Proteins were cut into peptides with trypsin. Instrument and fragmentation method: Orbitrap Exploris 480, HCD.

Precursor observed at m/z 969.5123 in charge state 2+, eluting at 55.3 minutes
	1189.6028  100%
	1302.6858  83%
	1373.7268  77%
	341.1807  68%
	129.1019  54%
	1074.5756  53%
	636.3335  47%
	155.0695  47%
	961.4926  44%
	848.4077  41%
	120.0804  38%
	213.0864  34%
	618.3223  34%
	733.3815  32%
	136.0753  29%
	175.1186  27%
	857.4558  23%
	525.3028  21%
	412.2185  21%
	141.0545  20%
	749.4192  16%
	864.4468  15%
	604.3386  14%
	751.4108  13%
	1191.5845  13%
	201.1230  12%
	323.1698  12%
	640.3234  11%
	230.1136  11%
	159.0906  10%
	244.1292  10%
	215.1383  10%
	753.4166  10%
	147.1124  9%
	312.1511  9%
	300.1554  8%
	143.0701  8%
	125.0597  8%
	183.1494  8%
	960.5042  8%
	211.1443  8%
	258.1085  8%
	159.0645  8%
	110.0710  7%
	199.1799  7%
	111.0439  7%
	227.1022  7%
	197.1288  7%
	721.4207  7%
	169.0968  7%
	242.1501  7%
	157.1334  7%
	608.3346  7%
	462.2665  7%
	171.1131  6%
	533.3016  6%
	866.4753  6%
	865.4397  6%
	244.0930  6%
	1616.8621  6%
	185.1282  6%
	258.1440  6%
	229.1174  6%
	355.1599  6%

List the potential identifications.
#1 (pyro)-QLPDKAIDLIDEAASSIR | 99%

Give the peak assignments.
157.1334 int. AI-CO | 175.1186 y1 | 183.1494 int. LP-CO | 185.1282 int. AI | 197.1288 a2 | 201.1230 int. SI | 211.1443 int. LP | 213.0864 int. PD | 229.1174 int. ID | 230.1136 int. AAS | 244.1292 int. DK | 300.1554 int. AID | 341.1807 int. PDK | 412.2185 int. PDKA | 462.2665 y4 | 525.3028 int. PDKAI | 533.3016 y5 | 604.3386 y6 | 608.3346 a6 | 618.3223 b6-H2O | 636.3335 b6 | 721.4207 a7 | 733.3815 y7 | 749.4192 b7 | 751.4108 y14++ | 848.4077 y8 | 857.4558 y16++ | 864.4468 b8 | 960.5042 precursor-H2O++ | 961.4926 y9 | 1074.5756 y10 | 1189.6028 y11 | 1302.6858 y12 | 1373.7268 y13

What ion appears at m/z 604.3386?
m/z 604.3386 is labelled y6, which refers to the last 6 residues (AASSIR), charge 1+.